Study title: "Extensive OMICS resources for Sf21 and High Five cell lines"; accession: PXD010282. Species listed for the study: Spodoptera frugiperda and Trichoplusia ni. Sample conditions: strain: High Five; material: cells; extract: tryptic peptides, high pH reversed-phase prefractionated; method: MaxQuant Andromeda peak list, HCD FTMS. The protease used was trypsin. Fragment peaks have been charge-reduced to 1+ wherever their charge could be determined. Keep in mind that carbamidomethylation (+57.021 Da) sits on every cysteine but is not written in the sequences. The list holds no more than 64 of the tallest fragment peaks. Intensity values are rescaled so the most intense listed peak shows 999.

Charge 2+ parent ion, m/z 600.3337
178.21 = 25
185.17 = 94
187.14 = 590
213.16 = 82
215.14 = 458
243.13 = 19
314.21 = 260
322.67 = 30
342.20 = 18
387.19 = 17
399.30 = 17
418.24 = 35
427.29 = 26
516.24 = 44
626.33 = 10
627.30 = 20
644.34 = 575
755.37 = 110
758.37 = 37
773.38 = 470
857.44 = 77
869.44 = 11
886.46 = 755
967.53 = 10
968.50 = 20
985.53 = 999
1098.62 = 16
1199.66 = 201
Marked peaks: 185.17 -> int(IV-CO); 187.14 -> a2; 213.16 -> int(IV); 215.14 -> b2; 243.13 -> int(IE); 314.21 -> b3; 322.67 -> y5++; 342.20 -> int(VIE); 387.19 -> y6++; 399.30 -> a4; 418.24 -> y3; 427.29 -> b4; 626.33 -> y5-H2O; 644.34 -> y5; 755.37 -> y6-H2O; 773.38 -> y6; 869.44 -> y7-NH3; 886.46 -> y7; 967.53 -> y8-H2O; 968.50 -> y8-NH3; 985.53 -> y8; 1098.62 -> y9; 1199.66 -> precursor
First choice: TIVIEPERDK (prob. 0.99)
Mods: none | Mass error: -2.4 ppm | Share of listed intensity explained: 96% | Precursor neutral mass: 1198.653 Da | Order not shown by the fragments: P6-E7, R8-K10